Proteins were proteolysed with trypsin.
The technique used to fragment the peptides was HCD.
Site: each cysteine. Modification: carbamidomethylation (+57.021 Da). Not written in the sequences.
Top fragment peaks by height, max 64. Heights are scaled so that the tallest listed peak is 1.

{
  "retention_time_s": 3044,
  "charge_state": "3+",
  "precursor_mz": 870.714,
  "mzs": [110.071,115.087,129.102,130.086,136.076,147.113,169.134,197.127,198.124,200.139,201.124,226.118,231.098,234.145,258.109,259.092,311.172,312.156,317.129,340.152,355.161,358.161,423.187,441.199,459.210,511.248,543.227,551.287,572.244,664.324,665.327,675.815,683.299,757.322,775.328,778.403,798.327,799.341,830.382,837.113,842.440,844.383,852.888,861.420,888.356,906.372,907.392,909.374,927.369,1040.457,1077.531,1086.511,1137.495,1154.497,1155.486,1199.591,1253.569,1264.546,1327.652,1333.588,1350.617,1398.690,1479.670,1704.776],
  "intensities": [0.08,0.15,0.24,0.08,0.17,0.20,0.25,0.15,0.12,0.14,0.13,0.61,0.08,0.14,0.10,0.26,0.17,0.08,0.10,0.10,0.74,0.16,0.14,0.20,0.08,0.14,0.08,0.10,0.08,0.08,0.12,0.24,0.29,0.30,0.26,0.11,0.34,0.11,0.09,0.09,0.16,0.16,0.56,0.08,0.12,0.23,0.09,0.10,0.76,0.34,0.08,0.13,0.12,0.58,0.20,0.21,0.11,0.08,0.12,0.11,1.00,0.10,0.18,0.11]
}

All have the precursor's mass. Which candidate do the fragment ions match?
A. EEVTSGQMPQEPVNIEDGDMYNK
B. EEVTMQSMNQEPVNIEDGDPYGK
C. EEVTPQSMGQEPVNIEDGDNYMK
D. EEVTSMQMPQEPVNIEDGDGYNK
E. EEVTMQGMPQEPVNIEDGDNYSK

E (EEVTMQGMPQEPVNIEDGDNYSK).

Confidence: secure
Peak annotations: 147.113 -> y1, 234.145 -> y2, 511.248 -> y4, 683.299 -> y6, 798.327 -> y7, 927.369 -> y8, 1040.457 -> y9, 1154.497 -> y10, 1253.569 -> y11, 1350.617 -> y12, 675.815 -> y12(2+), 1479.670 -> y13, 1704.776 -> y15, 852.888 -> y15(2+), 259.092 -> b2, 358.161 -> b3, 459.210 -> b4, 775.328 -> b7, 906.372 -> b8, 129.102 -> y1-H2O, 130.086 -> y1-NH3, 1333.588 -> y12-NH3, 844.383 -> y15-NH3(2+), 340.152 -> b3-H2O, 441.199 -> b4-H2O, 572.244 -> b5-H2O, 757.322 -> b7-H2O, 888.356 -> b8-H2O, 231.098 -> a2, 169.134 -> internal PV-CO, 197.127 -> internal PV, 198.124 -> internal PQ-CO, 201.124 -> internal VT, 226.118 -> internal PQ, 258.109 -> internal QE, 311.172 -> internal PVN, 317.129 -> internal MQG, 355.161 -> internal PQE, 551.287 -> internal PQEPV, 665.327 -> internal PQEPVN, 136.076 -> Y immonium